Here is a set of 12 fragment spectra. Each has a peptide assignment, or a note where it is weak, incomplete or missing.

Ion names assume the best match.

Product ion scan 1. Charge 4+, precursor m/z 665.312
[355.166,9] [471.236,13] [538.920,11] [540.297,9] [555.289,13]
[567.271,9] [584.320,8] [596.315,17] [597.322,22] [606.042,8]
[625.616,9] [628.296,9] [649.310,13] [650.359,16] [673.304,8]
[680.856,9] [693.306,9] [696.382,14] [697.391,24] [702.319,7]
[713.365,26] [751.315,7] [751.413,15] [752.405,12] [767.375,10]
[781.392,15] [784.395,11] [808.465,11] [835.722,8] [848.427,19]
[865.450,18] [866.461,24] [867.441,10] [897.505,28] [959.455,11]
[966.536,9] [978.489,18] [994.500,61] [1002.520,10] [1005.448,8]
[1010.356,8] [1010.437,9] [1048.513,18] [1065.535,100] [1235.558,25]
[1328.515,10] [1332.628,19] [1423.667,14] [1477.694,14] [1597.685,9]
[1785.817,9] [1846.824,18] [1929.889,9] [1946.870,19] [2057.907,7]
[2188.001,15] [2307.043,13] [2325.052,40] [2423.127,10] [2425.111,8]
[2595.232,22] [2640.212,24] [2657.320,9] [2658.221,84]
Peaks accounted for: 2658.22 is precursor; 2325.05 is y20; 713.37 is b6; 1235.56 is y11; 2188.00 is y19; 1423.67 is b12; 1477.69 is y13; 555.29 is y5; 2307.04 is y20-H2O; 471.24 is b4; 649.31 is precursor-CH4SO 4+; 784.40 is y7; 538.92 is y14 3+; 767.38 is y7-NH3; 625.62 is b16 3+; 584.32 is b5
Suggested sequence: SFVHLEPM[Oxidation]SHELPC[Carbamidomethyl]GHTQTVQAH - more likely than not, 65%; else SFVHLEP[Oxidation]MSHELPC[Carbamidomethyl]GHTQTVQAH - less likely, 35%
These differ only in where the modification sits.
From protein: Alpha-2-macroglobulin (A2M, P01023); Residues: 457-479; Observed mass: 2657.219 Da

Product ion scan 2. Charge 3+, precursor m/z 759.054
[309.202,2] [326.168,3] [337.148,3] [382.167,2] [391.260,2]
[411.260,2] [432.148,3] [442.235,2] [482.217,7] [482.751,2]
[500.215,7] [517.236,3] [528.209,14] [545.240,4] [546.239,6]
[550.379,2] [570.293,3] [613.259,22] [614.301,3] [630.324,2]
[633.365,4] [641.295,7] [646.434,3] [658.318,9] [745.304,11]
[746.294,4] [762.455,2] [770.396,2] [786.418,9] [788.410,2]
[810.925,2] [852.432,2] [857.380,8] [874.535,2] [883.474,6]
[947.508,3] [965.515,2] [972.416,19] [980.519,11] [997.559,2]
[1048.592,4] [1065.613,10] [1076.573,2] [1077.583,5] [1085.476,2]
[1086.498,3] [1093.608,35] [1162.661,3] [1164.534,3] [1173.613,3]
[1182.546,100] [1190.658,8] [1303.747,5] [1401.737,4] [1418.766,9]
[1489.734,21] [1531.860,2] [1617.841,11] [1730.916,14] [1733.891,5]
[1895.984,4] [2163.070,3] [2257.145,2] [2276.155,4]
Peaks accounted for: 1182.55 is y9; 1093.61 is b10; 613.26 is y4; 1489.73 is y12; 972.42 is y7; 1730.92 is y14; 528.21 is b5-NH3; 980.52 is b9; 1617.84 is y13; 1065.61 is a10; 658.32 is b6; 786.42 is b7; 1418.77 is b13; 1190.66 is b11; 857.38 is y6; 641.30 is b6-NH3; 482.22 is y3; 883.47 is b8; 1303.75 is b12; 633.37 is internal-PPIPLD; 1401.74 is b13-NH3; 545.24 is b5; 432.15 is internal-D[Dehydrated]GNY; 1164.53 is y9-H2O; 947.51 is y15 2+; 1162.66 is a11; 570.29 is internal-PLDLM; 1173.61 is b11-NH3; 1531.86 is b14; 1076.57 is b10-NH3; 630.32 is a6; 1085.48 is y8; 442.24 is b8 2+; 382.17 is b4
Suggested sequence: LD[Dehydrated]GNYLKPPIPLDLMMC[Carbamidomethyl]FR - highly likely, 85%
Molecular formula: C104H163N25O26S3; From protein: Prolargin (PRELP, P51888); Residues: 357-375; Observed mass: 2274.140 Da

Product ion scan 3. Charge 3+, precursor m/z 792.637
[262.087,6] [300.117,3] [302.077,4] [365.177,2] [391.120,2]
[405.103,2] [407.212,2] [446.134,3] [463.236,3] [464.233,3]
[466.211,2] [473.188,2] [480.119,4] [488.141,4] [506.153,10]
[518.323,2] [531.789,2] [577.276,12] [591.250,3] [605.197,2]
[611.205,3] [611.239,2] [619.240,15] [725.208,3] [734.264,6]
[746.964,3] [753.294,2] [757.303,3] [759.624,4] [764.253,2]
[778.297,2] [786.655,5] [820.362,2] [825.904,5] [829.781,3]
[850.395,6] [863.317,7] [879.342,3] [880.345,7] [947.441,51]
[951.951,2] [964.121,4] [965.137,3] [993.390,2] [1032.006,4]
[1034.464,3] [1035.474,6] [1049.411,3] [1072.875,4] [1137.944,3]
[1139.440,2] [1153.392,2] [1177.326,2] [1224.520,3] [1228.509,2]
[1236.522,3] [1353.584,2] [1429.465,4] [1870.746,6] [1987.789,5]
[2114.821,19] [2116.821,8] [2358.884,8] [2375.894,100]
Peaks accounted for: 2375.89 is precursor; 2114.82 is y18; 619.24 is b5; 506.15 is b4; 863.32 is b7; 734.26 is b6; 1870.75 is y16; 262.09 is b2; 488.14 is b4-H2O; 591.25 is a5; 757.30 is y13 2+; 1049.41 is y18-NH3 2+; 1137.94 is y19 2+; 879.34 is y15 2+; 463.24 is y3; 473.19 is internal-Q[Deamidated]DID; 993.39 is y17 2+
Suggested sequence: TC[Carbamidomethyl]Q[Deamidated]DIDEC[Carbamidomethyl]ADSEAC[Carbamidomethyl]GEARC[Carbamidomethyl]K - highly likely, 85%
Molecular formula: C88H142N28O41S4; From protein: Growth arrest-specific protein 6 (GAS6, Q14393); Residues: 194-213; Observed mass: 2374.889 Da

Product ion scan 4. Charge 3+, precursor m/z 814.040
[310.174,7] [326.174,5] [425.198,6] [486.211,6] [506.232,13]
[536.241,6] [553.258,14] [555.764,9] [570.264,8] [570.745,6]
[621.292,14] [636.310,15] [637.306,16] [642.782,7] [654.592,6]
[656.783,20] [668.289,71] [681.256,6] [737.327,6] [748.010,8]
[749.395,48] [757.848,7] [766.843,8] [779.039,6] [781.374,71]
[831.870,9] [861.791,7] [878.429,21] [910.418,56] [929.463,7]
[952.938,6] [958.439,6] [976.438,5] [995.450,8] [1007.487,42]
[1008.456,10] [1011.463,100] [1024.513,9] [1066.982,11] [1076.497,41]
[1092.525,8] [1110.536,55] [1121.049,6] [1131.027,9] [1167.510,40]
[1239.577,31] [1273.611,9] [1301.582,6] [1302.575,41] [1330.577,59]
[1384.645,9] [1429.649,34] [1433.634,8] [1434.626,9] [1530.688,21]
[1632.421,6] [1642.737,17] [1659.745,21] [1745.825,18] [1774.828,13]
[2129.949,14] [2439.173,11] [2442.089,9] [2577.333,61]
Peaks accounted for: 1011.46 is y8; 781.37 is y6; 668.29 is y5; 1330.58 is b12; 910.42 is y7; 1110.54 is y9; 749.40 is b8; 1007.49 is b10; 1302.58 is a12; 1167.51 is b11; 1429.65 is b13; 1530.69 is b14; 878.43 is b9; 1659.75 is b15; 656.78 is b12-H2O 2+; 637.31 is y10 2+; 636.31 is b7; 553.26 is y4; 506.23 is y8 2+; 1008.46 is b18 2+; 1434.63 is y11 iso1; 1273.61 is y10; 555.76 is y9 2+; 1433.63 is y11; 1092.53 is y9-H2O; 310.17 is y2; 425.20 is y3; 536.24 is y4-NH3
Suggested sequence: VHSPSGALEEC[Carbamidomethyl]YVTEIDQDKY - almost certain, 99%
Molecular formula: C105H158N26O39S; From protein: Filamin-A (FLNA, P21333); Residues: 2368-2388; Observed mass: 2439.098 Da

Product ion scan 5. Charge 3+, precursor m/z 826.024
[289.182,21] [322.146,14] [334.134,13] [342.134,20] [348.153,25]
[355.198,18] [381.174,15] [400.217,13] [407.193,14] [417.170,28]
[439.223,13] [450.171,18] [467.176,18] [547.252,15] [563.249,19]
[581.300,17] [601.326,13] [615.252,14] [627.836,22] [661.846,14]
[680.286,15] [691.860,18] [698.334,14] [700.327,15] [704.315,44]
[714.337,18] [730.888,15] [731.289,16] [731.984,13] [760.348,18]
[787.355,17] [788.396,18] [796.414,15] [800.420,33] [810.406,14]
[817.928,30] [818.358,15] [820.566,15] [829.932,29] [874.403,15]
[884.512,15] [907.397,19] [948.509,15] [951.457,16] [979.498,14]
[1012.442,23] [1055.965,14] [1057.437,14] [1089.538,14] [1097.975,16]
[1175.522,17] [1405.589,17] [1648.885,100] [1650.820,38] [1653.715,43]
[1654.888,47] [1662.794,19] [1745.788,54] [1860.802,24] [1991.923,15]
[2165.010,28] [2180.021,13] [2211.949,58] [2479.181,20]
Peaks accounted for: 2211.95 is y20; 1745.79 is y16; 348.15 is b3-H2O; 1860.80 is y17; 1012.44 is y18 2+; 342.13 is internal-DPE; 760.35 is y14 2+; 450.17 is y3; 467.18 is internal-TSYD; 787.36 is y6; 731.29 is b6; 1097.98 is y20-NH3 2+; 700.33 is y5; 1055.97 is y19 2+
Suggested sequence: YTTSYDPELTESSGSASHIDC[Carbamidomethyl]R - highly likely, 90%
Molecular formula: C102H154N28O42S; From protein: Complement component C9 (C9, P02748); Residues: 23-44; Observed mass: 2475.050 Da

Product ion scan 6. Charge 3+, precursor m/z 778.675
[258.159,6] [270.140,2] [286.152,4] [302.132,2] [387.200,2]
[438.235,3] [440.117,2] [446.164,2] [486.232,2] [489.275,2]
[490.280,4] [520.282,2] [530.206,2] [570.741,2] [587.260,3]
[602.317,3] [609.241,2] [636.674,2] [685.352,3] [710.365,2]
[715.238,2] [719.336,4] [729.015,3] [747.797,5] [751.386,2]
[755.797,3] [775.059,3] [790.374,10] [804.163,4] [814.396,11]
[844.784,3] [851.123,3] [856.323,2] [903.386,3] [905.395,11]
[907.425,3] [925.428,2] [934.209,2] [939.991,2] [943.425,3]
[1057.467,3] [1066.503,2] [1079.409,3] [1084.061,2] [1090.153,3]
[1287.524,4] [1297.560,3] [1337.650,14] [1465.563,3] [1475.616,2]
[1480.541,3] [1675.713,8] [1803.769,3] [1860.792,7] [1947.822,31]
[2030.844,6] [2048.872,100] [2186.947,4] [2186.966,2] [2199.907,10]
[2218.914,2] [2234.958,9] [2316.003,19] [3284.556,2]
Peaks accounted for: 2048.87 is y18; 1947.82 is y17; 905.40 is y8; 790.37 is y7; 2234.96 is y19; 1675.71 is y14; 1860.79 is y16; 2030.84 is y18-H2O; 258.16 is a2; 286.15 is b2; 719.34 is y6; 1803.77 is y15; 387.20 is b3; 489.28 is y4
Suggested sequence: VWTSGQVEEYDLDADDINSR, carrying a sodium ion in place of a proton (+21.982 Da) at an undetermined site - highly likely, 90%
From protein: Aquaporin-1 (AQP1, P29972); Residues: 244-263; Observed mass: 2333.003 Da

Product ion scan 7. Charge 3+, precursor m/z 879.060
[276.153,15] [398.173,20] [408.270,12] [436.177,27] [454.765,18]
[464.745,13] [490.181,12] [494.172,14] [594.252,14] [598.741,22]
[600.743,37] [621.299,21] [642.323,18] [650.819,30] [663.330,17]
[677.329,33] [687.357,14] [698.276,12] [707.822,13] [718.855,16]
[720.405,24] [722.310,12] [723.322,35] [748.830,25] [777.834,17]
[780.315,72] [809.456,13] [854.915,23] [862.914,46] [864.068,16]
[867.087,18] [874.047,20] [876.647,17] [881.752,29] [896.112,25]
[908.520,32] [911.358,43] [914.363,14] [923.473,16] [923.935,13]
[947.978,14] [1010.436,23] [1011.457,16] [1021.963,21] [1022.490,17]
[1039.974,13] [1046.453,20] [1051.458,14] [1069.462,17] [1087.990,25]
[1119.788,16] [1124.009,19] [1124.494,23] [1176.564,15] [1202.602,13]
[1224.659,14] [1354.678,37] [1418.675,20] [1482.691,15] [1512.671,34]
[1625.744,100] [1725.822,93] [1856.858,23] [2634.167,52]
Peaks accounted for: 1625.74 is b14; 780.32 is y7; 862.91 is b15 2+; 911.36 is y8; 600.74 is b10 2+; 1512.67 is b13; 1010.44 is y9; 1418.68 is y13-NH3; 276.15 is y2; 594.25 is y5
Suggested sequence: C[Cysteinyl]YPHPGSELPLQALVMGEGTC[Carbamidomethyl]EK - less likely, 35%
Observed mass: 2634.158 Da

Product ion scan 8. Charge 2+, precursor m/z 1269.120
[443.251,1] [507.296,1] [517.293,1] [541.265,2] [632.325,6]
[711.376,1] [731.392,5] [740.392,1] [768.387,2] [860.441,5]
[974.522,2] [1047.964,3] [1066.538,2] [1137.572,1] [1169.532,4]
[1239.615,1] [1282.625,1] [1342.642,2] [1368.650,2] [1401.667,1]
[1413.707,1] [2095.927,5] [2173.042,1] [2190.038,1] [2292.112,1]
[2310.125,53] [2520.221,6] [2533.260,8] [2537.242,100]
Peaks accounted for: 2537.24 is precursor; 2310.13 is y19; 632.33 is y5; 731.39 is y6; 860.44 is y7; 541.27 is internal-PTVNE; 768.39 is b7; 517.29 is y4; 1282.63 is y10-NH3; 1413.71 is y11; 2292.11 is y19-H2O; 507.30 is b5-H2O; 740.39 is a7; 1401.67 is b12
Suggested sequence: NIPTVNENLENYYLEVN[Deamidated]QLEK - highly likely, 85%
Molecular formula: C112H173N27O40; From protein: Lumican (LUM, P51884); Residues: 268-288; Observed mass: 2536.225 Da

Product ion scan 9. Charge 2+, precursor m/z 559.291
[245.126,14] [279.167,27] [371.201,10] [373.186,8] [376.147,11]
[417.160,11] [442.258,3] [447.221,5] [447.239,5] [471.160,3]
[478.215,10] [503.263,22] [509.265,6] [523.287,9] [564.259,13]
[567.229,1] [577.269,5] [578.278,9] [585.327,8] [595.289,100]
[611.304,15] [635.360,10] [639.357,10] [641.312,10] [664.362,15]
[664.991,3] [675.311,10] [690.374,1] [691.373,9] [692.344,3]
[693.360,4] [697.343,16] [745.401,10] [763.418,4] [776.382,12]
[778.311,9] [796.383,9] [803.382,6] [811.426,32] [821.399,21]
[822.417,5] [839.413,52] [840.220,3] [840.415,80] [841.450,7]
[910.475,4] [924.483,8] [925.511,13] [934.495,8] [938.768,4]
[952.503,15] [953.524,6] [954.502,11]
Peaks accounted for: 595.29 is b5; 839.41 is b7; 279.17 is y2; 821.40 is b7-H2O; 952.50 is b8; 675.31 is b6-NH3; 523.29 is y4; 934.50 is b8-H2O; 447.22 is b4-NH3; 577.27 is b5-H2O; 692.34 is b6
Suggested sequence: KFSTMPFLF - highly likely, 95%
Molecular formula: C56H80N10O12S; From protein: Collagen alpha-1(IV) chain (COL4A1, P02462); Residues: 1496-1504; Observed mass: 1116.567 Da

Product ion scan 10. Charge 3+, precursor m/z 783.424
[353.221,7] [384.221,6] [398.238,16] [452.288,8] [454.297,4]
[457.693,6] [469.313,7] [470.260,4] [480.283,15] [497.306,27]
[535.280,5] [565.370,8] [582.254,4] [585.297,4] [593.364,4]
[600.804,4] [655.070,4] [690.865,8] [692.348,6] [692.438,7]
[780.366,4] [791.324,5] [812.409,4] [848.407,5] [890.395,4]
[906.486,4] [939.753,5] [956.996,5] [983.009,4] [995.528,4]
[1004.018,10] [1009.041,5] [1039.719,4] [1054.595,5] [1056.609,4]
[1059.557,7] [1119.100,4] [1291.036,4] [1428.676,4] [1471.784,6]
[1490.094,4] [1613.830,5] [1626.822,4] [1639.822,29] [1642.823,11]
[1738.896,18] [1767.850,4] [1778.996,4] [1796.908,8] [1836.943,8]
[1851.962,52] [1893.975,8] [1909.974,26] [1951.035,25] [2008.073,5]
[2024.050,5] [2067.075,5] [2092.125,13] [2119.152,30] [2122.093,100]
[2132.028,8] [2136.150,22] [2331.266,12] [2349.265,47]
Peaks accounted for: 2122.09 is y19; 1851.96 is y16; 2119.15 is b19-NH3; 1639.82 is y14; 497.31 is b5; 1951.04 is y17; 2136.15 is b19; 1738.90 is y15; 398.24 is b4; 480.28 is b5-NH3; 690.87 is y12 2+; 1059.56 is b19-H2O 2+; 692.44 is b7-NH3; 469.31 is a5; 1613.83 is b15-NH3; 1009.04 is b18-H2O 2+; 593.36 is b6-NH3
Suggested sequence: LLGNVLVC[Carbamidomethyl]VLAHHFGKEFTPP - highly likely, 85%
Molecular formula: C110H170N28O27S; From protein: Hemoglobin subunit beta (HBB, P68871); Residues: 106-126; Observed mass: 2347.250 Da

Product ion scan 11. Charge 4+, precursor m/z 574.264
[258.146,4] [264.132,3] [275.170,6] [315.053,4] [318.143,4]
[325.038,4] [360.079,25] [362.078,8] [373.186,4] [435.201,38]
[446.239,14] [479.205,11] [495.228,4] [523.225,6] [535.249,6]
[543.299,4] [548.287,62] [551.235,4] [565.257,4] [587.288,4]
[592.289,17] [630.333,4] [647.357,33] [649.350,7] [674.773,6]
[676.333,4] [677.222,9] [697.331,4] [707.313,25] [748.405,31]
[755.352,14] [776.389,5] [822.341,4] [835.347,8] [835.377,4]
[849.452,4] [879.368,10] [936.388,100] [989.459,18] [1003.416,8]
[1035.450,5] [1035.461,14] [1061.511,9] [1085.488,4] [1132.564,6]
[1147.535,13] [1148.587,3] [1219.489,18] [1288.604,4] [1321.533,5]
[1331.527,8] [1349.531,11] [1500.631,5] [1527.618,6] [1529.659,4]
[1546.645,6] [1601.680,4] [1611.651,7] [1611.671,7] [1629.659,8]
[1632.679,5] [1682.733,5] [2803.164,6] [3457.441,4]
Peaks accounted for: 548.29 is y4; 435.20 is y3; 647.36 is y5; 748.41 is y6; 360.08 is b2; 1219.49 is b10; 446.24 is internal-PGYK; 677.22 is b5; 1003.42 is b8; 1331.53 is b11-NH3; 1629.66 is b14-H2O; 674.77 is b11 2+; 1546.65 is b13; 275.17 is y2; 318.14 is internal-PGY; 630.33 is y5-NH3; 849.45 is y7; 258.15 is y2-NH3; 587.29 is y10-NH3 2+
Suggested sequence: C[Cysteinyl]HPGYKPTTDEPTTVIC[Carbamidomethyl]QK - highly likely, 90%
Molecular formula: C96H152N26O33S3; From protein: C4b-binding protein alpha chain (C4BPA, P04003); Residues: 332-350; Observed mass: 2293.027 Da

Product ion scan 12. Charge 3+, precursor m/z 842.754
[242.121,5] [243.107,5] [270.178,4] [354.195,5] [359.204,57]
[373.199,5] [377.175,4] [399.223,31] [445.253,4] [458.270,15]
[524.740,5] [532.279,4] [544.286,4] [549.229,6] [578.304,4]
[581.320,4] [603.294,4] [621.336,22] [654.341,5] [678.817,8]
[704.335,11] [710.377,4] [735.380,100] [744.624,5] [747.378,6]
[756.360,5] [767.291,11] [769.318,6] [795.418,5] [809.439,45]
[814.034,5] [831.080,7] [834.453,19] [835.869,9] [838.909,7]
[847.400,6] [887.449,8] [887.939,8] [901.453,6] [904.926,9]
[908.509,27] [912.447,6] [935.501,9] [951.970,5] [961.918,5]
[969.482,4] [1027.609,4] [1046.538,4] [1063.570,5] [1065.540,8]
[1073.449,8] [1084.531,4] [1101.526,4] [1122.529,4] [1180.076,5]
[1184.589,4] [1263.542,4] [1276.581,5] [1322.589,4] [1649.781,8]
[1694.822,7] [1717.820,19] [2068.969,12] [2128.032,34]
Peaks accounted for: 735.38 is y6; 359.20 is y3; 809.44 is b8; 2128.03 is y20; 399.22 is b4; 908.51 is b9; 621.34 is y5; 1717.82 is y16; 834.45 is y7; 458.27 is y4; 2068.97 is b20; 704.34 is y13 2+; 935.50 is y8; 1063.57 is y9; 1046.54 is y9-NH3; 710.38 is b7; 270.18 is b3; 532.28 is y9 2+
Suggested sequence: GLVEPVDVVD[Dehydrated]NADGTQTVNYVPSR - less likely, 35%; else GLVEPVDVVDNAD[Dehydrated]GTQTVNYVPSR - less likely, 25%; else GLVEPVDVVDNADGT[Dehydrated]QTVNYVPSR - less likely, 25%
These differ only in where the modification sits.
From protein: Filamin-A (FLNA, P21333); Residues: 1492-1515; Observed mass: 2525.240 Da

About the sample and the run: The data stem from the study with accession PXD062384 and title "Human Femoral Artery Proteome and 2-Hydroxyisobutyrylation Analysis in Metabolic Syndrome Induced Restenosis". Species sampled: Homo sapiens. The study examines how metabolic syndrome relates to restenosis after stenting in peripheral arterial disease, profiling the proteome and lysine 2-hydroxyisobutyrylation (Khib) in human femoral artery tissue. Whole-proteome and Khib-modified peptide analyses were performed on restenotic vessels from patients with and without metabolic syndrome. The proteins had been digested by trypsin. The instrument in this experiment was timsTOF Pro. The software merged each recognised isotope cluster into one peak at charge 1.